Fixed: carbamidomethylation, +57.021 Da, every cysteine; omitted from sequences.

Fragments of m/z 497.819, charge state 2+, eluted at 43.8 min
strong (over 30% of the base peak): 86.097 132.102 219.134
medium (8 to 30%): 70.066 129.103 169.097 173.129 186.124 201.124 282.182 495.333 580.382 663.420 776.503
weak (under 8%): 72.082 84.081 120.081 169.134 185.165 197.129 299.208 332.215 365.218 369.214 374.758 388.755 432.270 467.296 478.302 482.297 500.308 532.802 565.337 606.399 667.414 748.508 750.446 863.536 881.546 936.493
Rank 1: IGKPVPALSI [0.99]
Formula: C47H83N11O12
Theoretical neutral mass: 993.6223 Da
Intensity explained: 82%
Bonds covered: 6 of 9
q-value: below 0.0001
From protein: Queuine tRNA-ribosyltransferase (tgt, Q7MB01)
Precursor neutral mass: 993.623 Da
Order not shown by the fragments: G2-K3, P4-V5, P6-A7
Identified fragments: {"P immonium": 70.066, "V immonium": 72.082, "K-NH3 immonium": 84.081, "L/I immonium": 86.097, "y1": 132.102, "int. PA": 169.097, "int. PV-CO": 169.134, "int. GK": 186.124, "int. PV": 197.129, "y2-H2O": 201.124, "y2": 219.134, "b3-NH3": 282.182, "b3": 299.208, "y3": 332.215, "int. PVPA": 365.218, "int. PALS": 369.214, "b8 2+": 388.755, "b9 2+": 432.270, "b5-NH3": 478.302, "y5-H2O": 482.297, "b5": 495.333, "y5": 500.308, "int. PVPALS": 565.337, "b7": 663.420, "a8": 748.508, "b8": 776.503, "b9": 863.536, "y9": 881.546}

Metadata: Taxonomy: Photorhabdus laumondii. The proteins were cleaved with trypsin. The experiment used Q Exactive as its mass spectrometer.